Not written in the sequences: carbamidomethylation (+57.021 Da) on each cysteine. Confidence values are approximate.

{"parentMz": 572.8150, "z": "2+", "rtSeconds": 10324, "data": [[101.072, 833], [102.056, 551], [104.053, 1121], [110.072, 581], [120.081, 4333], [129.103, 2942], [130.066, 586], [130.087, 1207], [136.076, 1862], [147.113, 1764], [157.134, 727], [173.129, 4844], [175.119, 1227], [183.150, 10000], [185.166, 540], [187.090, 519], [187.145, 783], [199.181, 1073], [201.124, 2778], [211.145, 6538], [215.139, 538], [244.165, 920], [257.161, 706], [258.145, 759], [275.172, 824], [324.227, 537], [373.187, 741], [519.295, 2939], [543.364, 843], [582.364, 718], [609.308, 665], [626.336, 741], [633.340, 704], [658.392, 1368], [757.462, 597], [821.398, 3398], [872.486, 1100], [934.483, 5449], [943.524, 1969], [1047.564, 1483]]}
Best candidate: PLLGMNPFQK - very high, 99%
Modifications: none; Chemical formula: C53H85N13O13S; Monoisotopic mass: 1143.6111 Da; Mass error: +3.8 ppm; Explained intensity: 66%; Backbone bonds with an ion: 7 of 9; Protein: E1A-binding protein p400 (EP400, Q96L91); Protein's organism: Homo sapiens; Precursor neutral mass: 1143.615 Da; Order not shown by the fragments: G4-M5, P7-F8
Interpreted peaks: a2 183.150, b2 211.145, y8 934.483, F immonium 120.081, y7 821.398, y1-H2O 129.103, y4 519.295, y1 147.113, y9 1047.564, y1-NH3 130.087, M immonium 104.053, Q immonium 101.072, y2 275.172, y2-NH3 258.145, internal PFQ 373.187, b6 626.336, y2-H2O 257.161, y5 633.340, b6-NH3 609.308, b3 324.227

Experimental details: Source organism: Homo sapiens. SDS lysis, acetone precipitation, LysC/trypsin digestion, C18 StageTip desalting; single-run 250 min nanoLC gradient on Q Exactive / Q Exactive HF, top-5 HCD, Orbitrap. Sample details: material: cell line; strain: IGROV1. Peptides were produced with trypsin as the protease. Acquired with HCD fragmentation.